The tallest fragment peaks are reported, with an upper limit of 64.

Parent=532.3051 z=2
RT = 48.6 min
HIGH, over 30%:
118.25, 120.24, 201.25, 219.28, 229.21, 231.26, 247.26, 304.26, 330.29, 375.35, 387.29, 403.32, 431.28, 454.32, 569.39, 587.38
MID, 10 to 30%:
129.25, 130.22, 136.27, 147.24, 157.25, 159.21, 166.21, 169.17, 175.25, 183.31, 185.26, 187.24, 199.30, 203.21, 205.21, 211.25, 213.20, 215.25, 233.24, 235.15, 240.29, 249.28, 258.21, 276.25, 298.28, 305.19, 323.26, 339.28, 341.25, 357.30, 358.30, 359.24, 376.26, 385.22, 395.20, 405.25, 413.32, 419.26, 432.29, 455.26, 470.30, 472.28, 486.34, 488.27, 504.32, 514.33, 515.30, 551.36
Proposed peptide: VFGVTTLDIV
Est. probability: 99%
Other candidates: -
PTMs: none
Elemental formula: C50H82N10O15
Theoretical neutral mass: 1062.5961 Da
Error: -0.4 ppm
Intensity explained: 40%
Bond coverage: 6 of 9
Protein match: Malate dehydrogenase (408950, A0A7M7R6T1)
Taxon: Apis mellifera
Neutral mass: 1062.596 Da
Stretches of unproven order: V1-F2, T6-D8
Fragment assignments: 118.25: y1 | 231.26: y2 | 247.26: b2 | 304.26: b3 | 403.32: b4 | 504.32: b5 | 213.20: y2-H2O | 229.21: b2-H2O | 385.22: b4-H2O | 486.34: b5-H2O | 587.38: b6-H2O | 219.28: a2 | 276.25: a3 | 375.35: a4 | 120.24: Imm-F

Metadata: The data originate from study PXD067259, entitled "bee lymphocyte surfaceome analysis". Sampled organism(s): Apis mellifera. The sample: material: hemocytes; extract: cell-surface tryptic shaving peptides. The enzyme used for digestion was trypsin. Setup: Orbitrap Exploris 240, HCD. Fragment masses are of low resolution, good to about 0.5 m/z.